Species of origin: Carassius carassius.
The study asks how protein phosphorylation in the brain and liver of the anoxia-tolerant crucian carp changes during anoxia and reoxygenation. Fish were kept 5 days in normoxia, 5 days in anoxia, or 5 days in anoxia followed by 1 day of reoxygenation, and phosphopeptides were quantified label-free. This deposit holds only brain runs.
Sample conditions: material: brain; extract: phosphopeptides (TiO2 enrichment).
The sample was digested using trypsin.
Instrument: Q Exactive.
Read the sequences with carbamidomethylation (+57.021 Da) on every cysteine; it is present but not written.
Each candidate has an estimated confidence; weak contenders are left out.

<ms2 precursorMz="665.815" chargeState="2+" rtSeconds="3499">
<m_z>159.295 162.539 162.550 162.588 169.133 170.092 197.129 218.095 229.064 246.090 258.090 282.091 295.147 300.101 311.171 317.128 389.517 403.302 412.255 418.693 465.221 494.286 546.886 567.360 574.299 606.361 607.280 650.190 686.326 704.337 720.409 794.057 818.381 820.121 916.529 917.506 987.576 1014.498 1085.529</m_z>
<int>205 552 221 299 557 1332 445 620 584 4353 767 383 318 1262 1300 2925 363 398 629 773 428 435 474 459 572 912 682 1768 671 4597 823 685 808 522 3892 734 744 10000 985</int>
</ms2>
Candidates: {"NMAPVNPPS(+79.97)PVK": 0.99}
Modified residues: phosphorylation on S9; Elemental formula: C55H92N15O19PS; Theoretical neutral mass: 1329.6152 Da; Intensity explained: 77%; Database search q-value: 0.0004; Measured neutral mass: 1329.615 Da
Identified fragments:
169.133 internal PV-28
197.129 internal PV
218.095 a2
229.064 b2-17
246.090 b2
300.101 b3-17
311.171 internal PVN
317.128 b3
412.255 y4-98
494.286 y10-98^2+
606.361 y6-98
607.280 y5
686.326 y6-18
704.337 y6
720.409 y7-98
818.381 y7
916.529 y9-98
987.576 y10-98
1014.498 y9
1085.529 y10